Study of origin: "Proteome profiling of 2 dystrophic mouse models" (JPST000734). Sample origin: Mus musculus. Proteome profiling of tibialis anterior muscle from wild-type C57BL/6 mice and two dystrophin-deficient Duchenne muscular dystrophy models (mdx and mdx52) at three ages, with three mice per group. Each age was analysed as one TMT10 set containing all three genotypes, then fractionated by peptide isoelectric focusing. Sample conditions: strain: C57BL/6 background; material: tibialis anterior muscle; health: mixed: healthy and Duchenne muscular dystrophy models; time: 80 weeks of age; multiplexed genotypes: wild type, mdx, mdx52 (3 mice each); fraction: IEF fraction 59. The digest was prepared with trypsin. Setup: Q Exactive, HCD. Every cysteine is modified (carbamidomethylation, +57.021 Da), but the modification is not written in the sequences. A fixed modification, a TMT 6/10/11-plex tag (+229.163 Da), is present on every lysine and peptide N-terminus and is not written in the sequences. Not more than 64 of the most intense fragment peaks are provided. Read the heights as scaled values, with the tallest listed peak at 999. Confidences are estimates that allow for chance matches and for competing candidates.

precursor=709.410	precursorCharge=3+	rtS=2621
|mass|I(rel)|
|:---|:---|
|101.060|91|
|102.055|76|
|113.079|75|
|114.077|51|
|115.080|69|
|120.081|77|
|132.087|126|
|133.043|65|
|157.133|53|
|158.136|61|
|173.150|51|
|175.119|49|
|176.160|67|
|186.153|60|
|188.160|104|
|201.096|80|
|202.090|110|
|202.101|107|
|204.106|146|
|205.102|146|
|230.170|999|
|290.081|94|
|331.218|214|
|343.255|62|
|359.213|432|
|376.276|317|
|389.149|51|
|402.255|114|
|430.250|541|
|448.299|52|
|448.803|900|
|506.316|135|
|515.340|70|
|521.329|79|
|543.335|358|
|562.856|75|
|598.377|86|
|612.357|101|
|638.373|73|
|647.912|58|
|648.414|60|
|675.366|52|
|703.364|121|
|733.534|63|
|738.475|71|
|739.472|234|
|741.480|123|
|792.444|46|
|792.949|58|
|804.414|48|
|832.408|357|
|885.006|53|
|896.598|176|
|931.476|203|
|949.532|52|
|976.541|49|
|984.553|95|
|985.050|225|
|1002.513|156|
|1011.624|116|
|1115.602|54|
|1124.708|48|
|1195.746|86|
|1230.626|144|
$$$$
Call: EAICEVALDYKK [99%]
Mods: only the fixed ones
Monoisotopic mass: 2125.2062 Da
Share of listed intensity explained: 70%
Backbone bonds with an ion: 11 of 11
Protein match: Spectrin beta chain, non-erythrocytic 1 (Sptbn1, Q62261)
Organism: Mus musculus
Order not fixed by the main ion series: none
Peak assignments: y1 = 376.276 | y2 = 733.534 | y3 = 896.598 | y3 2+ = 448.803 | y4 = 1011.624 | y4 2+ = 506.316 | y5 = 1124.708 | y5 2+ = 562.856 | y6 = 1195.746 | y6 2+ = 598.377 | y7 2+ = 647.912 | y9 2+ = 792.444 | b1 = 359.213 | b2 = 430.250 | b3 = 543.335 | b4 = 703.364 | b5 = 832.408 | b6 = 931.476 | b7 = 1002.513 | b8 = 1115.602 | b9 = 1230.626 | a1 = 331.218 | a2 = 402.255 | a3 = 515.340 | a4 = 675.366 | a5 = 804.414 | int. CE = 290.081 | int. CEV = 389.149 | int. YK = 521.329 | imm. E = 102.055 | imm. C(cam) = 133.043 | cleaved tag = 230.170 | y7 2+ 13C = 648.414 | y9 2+ 13C = 792.949